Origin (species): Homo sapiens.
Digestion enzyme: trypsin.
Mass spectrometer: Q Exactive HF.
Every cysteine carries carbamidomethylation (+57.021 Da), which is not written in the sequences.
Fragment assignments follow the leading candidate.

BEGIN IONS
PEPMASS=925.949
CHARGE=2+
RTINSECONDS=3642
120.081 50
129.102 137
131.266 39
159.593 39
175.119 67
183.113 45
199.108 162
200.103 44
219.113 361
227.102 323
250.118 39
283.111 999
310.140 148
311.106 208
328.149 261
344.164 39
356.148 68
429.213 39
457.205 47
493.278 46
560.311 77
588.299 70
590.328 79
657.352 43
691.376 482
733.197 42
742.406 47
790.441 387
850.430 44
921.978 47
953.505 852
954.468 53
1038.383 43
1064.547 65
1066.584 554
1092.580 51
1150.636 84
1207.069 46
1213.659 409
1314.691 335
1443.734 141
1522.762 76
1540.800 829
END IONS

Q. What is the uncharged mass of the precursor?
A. Taking the proton mass 1.00728 off the m/z and then multiplying by 2 gives 1849.883 Da.

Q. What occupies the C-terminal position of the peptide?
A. Arginine (R).

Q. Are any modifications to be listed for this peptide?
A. Yes; oxidation on M1.

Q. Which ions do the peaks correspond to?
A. 120.081 (imm(F)), 175.119 (y1), 199.108 (internal-PE-CO), 227.102 (internal-PE), 283.111 (a2), 310.140 (internal-PET-H2O), 311.106 (b2), 328.149 (internal-PET), 588.299 (internal-PETFL), 590.328 (y6), 691.376 (y7), 790.441 (y8), 953.505 (y9), 1066.584 (y10), 1213.659 (y11), 1314.691 (y12), 1443.734 (y13), 1540.800 (y14)

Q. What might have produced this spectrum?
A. M[+15.9949]YPETFLYVTSSAGIR
Confidence in the match: 90%